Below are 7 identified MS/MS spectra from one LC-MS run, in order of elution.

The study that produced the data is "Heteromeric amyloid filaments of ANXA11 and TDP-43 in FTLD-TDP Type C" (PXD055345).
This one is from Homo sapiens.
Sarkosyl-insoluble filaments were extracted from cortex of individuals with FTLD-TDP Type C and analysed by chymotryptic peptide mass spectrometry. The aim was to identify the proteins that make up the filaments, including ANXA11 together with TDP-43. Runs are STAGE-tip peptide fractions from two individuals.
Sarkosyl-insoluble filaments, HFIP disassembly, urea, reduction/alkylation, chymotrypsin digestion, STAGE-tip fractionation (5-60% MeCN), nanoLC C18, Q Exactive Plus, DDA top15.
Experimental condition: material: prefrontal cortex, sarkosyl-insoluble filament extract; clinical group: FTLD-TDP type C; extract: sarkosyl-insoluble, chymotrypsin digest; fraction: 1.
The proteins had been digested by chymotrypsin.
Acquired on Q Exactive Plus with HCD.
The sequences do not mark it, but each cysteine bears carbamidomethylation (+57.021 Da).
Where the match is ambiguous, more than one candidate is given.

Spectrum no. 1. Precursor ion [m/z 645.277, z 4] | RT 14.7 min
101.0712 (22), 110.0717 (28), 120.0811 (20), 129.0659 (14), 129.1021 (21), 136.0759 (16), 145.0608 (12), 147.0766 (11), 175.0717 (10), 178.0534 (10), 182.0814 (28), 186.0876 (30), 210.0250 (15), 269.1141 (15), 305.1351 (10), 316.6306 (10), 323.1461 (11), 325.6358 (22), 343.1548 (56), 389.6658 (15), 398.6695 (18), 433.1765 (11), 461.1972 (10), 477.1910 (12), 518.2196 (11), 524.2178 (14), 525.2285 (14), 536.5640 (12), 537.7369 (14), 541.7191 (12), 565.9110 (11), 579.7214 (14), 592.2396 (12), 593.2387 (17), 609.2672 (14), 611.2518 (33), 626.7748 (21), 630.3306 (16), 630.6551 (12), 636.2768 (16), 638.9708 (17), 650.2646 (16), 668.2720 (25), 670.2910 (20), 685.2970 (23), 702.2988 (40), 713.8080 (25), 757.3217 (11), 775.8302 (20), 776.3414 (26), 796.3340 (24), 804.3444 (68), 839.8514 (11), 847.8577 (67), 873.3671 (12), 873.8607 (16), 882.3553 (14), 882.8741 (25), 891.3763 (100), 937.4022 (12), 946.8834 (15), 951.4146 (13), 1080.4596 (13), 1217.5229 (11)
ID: GQHGSGSGQSSGFGQ[Deamidated]HESRSHQSSY isolated at M+1
Confidence: 90%
Molecular formula: C103H149N37O42 | Calculated mass: 2576.0661 Da | Matched intensity: 66% | Species: Homo sapiens
Peak identities: 891.3763 = y16++ | 804.3444 = y14++ | 847.8577 = y15++ | 702.2988 = y12++ | 611.2518 = b7 | 186.0876 = b2 | 182.0814 = y1 | 110.0717 = imm H | 668.2720 = b8 | 882.8741 = y16-NH3++ | 796.3340 = b9 | 685.2970 = y19+++ | 101.0712 = imm Q | 325.6358 = b8-H2O++ | 775.8302 = y13++ | 120.0811 = imm F | 398.6695 = b9++ | 593.2387 = b7-H2O | 136.0759 = imm Y | 650.2646 = b8-H2O | 269.1141 = y2 | 389.6658 = b9-H2O++ | 946.8834 = y17-NH3++ | 609.2672 = y10++ | 882.3553 = y16-H2O++ | 524.2178 = b6 | 951.4146 = y8 | 1080.4596 = y9 | 145.0608 = int(GS) | 477.1910 = b11-NH3++ | 536.5640 = y14+++ | 433.1765 = b10-H2O++ | 147.0766 = int(SS-CO) | 1217.5229 = y10 | 323.1461 = b3 | 305.1351 = b3-H2O | 175.0717 = int(SS)

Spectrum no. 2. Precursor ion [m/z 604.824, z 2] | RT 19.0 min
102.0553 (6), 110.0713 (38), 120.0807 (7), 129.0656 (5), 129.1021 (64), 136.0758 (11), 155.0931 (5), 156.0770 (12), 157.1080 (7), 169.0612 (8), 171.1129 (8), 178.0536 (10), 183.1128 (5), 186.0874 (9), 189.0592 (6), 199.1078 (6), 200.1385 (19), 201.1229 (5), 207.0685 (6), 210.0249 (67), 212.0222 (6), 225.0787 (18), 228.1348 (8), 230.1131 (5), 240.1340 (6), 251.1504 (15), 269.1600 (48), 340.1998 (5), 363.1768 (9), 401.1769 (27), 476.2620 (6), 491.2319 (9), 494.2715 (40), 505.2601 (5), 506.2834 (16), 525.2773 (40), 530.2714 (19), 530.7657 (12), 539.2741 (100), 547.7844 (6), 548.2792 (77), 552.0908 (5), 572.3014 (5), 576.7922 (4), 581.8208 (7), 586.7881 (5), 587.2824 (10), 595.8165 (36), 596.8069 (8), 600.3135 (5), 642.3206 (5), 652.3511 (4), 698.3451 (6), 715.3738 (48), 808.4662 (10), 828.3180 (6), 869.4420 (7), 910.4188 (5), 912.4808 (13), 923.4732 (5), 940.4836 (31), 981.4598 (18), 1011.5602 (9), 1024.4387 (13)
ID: REDSVKPGAHL
Confidence: 99%
Molecular formula: C51H85N17O17 | Calculated mass: 1207.6309 Da | Matched intensity: 45% | Species: Homo sapiens
Peak identities: 539.2741 = b10++ | 715.3738 = b6 | 269.1600 = y2 | 494.2715 = y5 | 110.0713 = imm H | 595.8165 = precursor-H2O++ | 940.4836 = b9 | 401.1769 = b3 | 530.2714 = b10-H2O++ | 251.1504 = y2-H2O | 530.7657 = b10-NH3++ | 808.4662 = y8 | 587.2824 = b5 | 363.1768 = int(PGAH) | 869.4420 = b8 | 698.3451 = b6-NH3 | 102.0553 = imm E | 129.0656 = int(GA) | 340.1998 = y3

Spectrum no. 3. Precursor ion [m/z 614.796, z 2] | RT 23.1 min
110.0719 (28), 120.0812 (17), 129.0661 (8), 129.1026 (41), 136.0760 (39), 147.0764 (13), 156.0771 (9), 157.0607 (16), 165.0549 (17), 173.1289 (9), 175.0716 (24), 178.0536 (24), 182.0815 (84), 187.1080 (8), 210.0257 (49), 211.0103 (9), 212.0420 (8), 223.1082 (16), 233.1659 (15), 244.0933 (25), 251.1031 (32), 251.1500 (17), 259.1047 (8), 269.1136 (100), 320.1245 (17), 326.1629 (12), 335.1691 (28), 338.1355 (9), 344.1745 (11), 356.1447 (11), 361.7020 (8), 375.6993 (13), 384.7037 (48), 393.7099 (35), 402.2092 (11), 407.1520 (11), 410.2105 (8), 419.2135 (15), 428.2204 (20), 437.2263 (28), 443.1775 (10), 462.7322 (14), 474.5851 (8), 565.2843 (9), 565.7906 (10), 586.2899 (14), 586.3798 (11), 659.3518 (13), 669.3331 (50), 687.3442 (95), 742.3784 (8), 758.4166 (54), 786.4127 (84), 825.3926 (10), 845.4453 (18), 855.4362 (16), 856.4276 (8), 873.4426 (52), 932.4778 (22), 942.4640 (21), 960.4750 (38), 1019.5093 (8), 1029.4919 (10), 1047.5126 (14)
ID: SR[Methyl]GSPSTVSSSY
Confidence: 85%
Molecular formula: C50H81N15O21 | Calculated mass: 1227.5731 Da | Matched intensity: 69% | Species: Homo sapiens
Peak identities: 269.1136 = y2 | 687.3442 = b7 | 786.4127 = b8 | 182.0815 = y1 | 758.4166 = a8 | 873.4426 = b9 | 669.3331 = b7-H2O | 384.7037 = b8-H2O++ | 136.0760 = imm Y | 960.4750 = b10 | 393.7099 = b8++ | 251.1031 = y2-H2O | 437.2263 = b9++ | 335.1691 = b7-H2O++ | 175.0716 = int(SS) | 932.4778 = a10 | 942.4640 = b10-H2O | 428.2204 = b9-H2O++ | 845.4453 = a9 | 855.4362 = b9-H2O | 157.0607 = int(SS-H2O) | 586.2899 = b6 | 1047.5126 = b11 | 147.0764 = int(SS-CO) | 659.3518 = a7 | 356.1447 = y3 | 344.1745 = b7++ | 402.2092 = b4 | 443.1775 = y4 | 1029.4919 = b11-H2O | 338.1355 = y3-H2O | 187.1080 = int(VS) | 1019.5093 = a11

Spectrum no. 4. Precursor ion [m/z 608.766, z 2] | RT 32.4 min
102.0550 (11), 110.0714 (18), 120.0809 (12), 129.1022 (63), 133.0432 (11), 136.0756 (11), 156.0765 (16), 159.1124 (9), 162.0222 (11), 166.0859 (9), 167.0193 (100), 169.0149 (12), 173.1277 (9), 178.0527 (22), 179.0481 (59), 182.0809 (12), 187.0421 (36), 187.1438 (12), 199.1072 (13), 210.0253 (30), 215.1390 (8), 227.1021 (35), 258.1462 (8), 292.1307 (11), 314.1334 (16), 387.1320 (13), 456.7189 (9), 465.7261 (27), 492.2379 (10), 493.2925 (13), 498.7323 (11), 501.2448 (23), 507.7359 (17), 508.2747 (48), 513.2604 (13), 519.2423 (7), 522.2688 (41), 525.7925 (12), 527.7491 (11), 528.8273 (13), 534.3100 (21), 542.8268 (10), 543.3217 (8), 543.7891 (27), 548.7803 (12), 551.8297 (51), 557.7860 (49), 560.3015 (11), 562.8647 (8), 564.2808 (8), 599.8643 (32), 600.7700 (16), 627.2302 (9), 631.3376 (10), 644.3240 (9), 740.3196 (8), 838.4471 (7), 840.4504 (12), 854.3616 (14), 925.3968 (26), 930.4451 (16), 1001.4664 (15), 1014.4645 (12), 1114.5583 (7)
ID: TGHESDINAIC
Confidence: 90%
Molecular formula: C48H77N15O20S | Calculated mass: 1215.5190 Da | Matched intensity: 14%
Peak identities: 179.0481 = y1 | 925.3968 = b9 | 110.0714 = imm H | 854.3616 = b8 | 292.1307 = y2 | 102.0550 = imm E | 133.0432 = imm C(cam) | 627.2302 = b6 | 740.3196 = b7

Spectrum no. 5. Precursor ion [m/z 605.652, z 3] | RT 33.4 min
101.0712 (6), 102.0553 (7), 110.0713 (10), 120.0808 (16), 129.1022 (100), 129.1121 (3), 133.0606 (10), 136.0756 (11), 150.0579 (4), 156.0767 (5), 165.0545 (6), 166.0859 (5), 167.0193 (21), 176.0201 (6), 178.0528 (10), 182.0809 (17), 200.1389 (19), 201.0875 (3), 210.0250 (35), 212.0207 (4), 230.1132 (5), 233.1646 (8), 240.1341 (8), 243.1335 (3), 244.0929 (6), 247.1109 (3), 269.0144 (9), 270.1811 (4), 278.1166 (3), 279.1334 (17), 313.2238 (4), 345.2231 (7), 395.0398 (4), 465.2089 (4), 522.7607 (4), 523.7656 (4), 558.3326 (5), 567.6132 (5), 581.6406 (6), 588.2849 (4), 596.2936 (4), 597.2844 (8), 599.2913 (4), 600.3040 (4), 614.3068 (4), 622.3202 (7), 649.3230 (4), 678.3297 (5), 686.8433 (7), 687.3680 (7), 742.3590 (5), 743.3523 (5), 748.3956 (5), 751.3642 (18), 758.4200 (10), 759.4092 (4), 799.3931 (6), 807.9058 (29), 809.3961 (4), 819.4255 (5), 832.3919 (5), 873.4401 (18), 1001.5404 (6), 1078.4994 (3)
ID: AKIEENQKDAENVGRL isolated at M+1
Confidence: 99%
Molecular formula: C75H128N24O28 | Calculated mass: 1812.9330 Da | Matched intensity: 30% | Species: Homo sapiens
Peak identities: 807.9058 = y14++ | 200.1389 = b2 | 751.3642 = y13++ | 873.4401 = y8 | 758.4200 = y7 | 686.8433 = y12++ | 622.3202 = y11++ | 102.0553 = imm E | 687.3680 = y6 | 345.2231 = y3 | 101.0712 = imm Q | 581.6406 = y15+++ | 1001.5404 = y9 | 799.3931 = y14-NH3++ | 558.3326 = y5 | 678.3297 = y12-NH3++ | 742.3590 = y13-H2O++ | 313.2238 = b3 | 129.1121 = imm R

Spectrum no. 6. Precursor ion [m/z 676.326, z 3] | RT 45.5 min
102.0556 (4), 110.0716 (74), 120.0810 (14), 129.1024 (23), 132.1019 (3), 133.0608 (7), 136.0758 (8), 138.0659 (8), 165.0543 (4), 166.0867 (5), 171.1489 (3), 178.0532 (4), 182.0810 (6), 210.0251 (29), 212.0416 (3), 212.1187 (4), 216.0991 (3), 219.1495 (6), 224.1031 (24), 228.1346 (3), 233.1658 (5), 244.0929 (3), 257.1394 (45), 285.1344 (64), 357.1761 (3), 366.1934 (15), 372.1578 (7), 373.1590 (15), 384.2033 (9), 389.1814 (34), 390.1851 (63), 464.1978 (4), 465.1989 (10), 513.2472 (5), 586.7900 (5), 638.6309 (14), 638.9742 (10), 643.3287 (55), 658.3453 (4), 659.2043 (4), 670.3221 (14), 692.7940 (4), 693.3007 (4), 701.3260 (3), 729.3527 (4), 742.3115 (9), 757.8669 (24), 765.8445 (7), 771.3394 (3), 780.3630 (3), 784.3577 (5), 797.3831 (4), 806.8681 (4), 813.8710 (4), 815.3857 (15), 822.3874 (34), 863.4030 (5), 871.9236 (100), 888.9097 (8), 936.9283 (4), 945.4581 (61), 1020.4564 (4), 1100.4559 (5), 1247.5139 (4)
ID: HFVEGGDAGNREDQINRL
Confidence: 90%
Molecular formula: C84H131N29O30 | Calculated mass: 2025.9617 Da | Matched intensity: 60% | Species: Homo sapiens
Peak identities: 871.9236 = y16++ | 110.0716 = imm H | 285.1344 = b2 | 945.4581 = y17++ | 643.3287 = y11++ | 257.1394 = a2 | 822.3874 = y15++ | 757.8669 = y14++ | 366.1934 = b3-H2O | 120.0810 = imm F | 670.3221 = precursor-H2O+++ | 384.2033 = b3 | 742.3115 = b7 | 863.4030 = y16-NH3++ | 513.2472 = b4 | 102.0556 = imm E | 693.3007 = b13++ M+1 | 729.3527 = y13++ | 813.8710 = y15-NH3++ | 692.7940 = b13++ | 132.1019 = y1 | 357.1761 = int(DQI) | 228.1346 = int(IN) | 216.0991 = int(DQ-CO) | 244.0929 = int(DQ)

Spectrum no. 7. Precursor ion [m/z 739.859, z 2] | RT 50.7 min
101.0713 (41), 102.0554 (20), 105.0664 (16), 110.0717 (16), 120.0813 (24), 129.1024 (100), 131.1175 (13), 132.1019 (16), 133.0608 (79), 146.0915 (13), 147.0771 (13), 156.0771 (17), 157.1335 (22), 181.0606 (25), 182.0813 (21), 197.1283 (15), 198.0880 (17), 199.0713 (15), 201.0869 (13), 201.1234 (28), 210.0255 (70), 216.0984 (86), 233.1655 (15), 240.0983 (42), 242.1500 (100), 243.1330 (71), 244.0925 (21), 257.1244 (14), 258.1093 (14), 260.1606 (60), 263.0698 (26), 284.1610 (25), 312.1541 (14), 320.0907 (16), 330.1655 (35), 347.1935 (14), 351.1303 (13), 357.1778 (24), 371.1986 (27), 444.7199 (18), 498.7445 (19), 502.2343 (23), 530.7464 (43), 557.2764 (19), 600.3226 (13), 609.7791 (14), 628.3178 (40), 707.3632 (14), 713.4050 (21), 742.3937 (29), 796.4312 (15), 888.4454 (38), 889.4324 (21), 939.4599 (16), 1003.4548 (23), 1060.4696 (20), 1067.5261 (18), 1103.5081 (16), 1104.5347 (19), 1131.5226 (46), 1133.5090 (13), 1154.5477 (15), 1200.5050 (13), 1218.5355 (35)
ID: RGTAGNALM[Oxidation]DGASQL isolated at M+1
Confidence: 99%
Molecular formula: C58H100N20O23S | Calculated mass: 1476.6991 Da | Matched intensity: 50% | Species: Homo sapiens
Peak identities: 242.1500 = y2-H2O | 216.0984 = int(GAS) | 243.1330 = y2-NH3 | 260.1606 = y2 | 1131.5226 = b12 | 530.7464 = b11++ | 101.0713 = imm Q | 628.3178 = b7 | 888.4454 = b9 | 1218.5355 = b13 | 330.1655 = y3-NH3 | 371.1986 = b8++ | 502.2343 = b10++ | 1003.4548 = b10 | 244.0925 = int(DGA) | 1060.4696 = b11 | 557.2764 = b6 | 444.7199 = b9++ | 1067.5261 = b12-CH4SO | 198.0880 = int(GAS-H2O) | 939.4599 = b10-CH4SO | 320.0907 = int(M[Oxidation]DG) | 132.1019 = y1 | 1154.5477 = b13-CH4SO | 609.7791 = b13++ | 347.1935 = y3 | 600.3226 = a7